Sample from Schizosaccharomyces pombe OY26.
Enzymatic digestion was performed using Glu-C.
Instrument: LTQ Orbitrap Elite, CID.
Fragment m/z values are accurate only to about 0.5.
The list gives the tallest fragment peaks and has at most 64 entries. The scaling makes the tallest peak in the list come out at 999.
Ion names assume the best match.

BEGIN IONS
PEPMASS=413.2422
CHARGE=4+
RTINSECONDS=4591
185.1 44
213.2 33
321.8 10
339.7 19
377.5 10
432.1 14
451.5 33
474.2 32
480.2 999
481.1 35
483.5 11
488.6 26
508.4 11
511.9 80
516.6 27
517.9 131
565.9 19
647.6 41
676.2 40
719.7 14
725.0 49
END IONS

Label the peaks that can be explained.
a2 185.1, b2 213.2, y13^3+ 480.2, b9^2+ 488.6, y14-18^3+ 511.9, y14^3+ 517.9, y11^2+ 647.6, y12^2+ 676.2

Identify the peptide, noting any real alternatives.
VLSGYDIVKKISKAE, 99%

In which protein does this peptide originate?
Peptidyl-prolyl cis-trans isomerase B (cyp4, O94273), residues 155 to 169.

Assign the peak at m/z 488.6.
At m/z 488.6 the ion is b9^2+, which denotes the first 9 residues (VLSGYDIVK), charge 2+.

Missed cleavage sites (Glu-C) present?
The peptide contains none.